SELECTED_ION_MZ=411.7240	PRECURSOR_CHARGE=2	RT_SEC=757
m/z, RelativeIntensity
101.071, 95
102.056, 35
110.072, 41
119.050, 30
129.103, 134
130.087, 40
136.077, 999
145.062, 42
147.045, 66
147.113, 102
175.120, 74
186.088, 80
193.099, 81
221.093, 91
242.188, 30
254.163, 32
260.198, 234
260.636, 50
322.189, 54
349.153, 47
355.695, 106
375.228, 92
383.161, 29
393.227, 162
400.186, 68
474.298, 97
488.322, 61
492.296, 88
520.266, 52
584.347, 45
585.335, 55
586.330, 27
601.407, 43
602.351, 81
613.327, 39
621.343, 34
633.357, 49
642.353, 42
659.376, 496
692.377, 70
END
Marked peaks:
mz,ion
147.113,y1
260.198,y2
375.228,y3
474.298,y4
602.351,y5
659.376,y6
221.093,b2
349.153,b3
129.103,y1-18
130.087,y1-17
242.188,y2-18
584.347,y5-18
585.335,y5-17
642.353,y6-17
193.099,a2
186.088,GQ internal
400.186,GQVD internal
101.071,imm. Q
136.077,imm. Y
Peptide candidates: {"YGQVDIK": "85%", "YGQVDLK": "15%"}
Mass alone cannot separate the I and L versions.
Error: +6.2 ppm
Explained intensity: 71%
Backbone bonds with an ion: 6 of 6
Order not fixed by the main ion series: none
Another precursor seems to contribute: DGQDKAEVAFR [z=3] - y1 175.120, y2 322.189, y3 393.227, y4 492.296, y5 621.343, y6 692.377

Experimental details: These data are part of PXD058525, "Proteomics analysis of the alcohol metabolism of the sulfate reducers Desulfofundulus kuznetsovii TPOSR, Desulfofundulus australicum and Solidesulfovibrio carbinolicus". The sample: material: cells; genotype: wild type; treatment: electron donor: ethanol; dose: 20 mM; medium: sulfate basal medium with cobalt and vitamin B12; time: mid-exponential phase. The protease here was trypsin. Spectra were recorded on Orbitrap Exploris 480 using HCD fragmentation.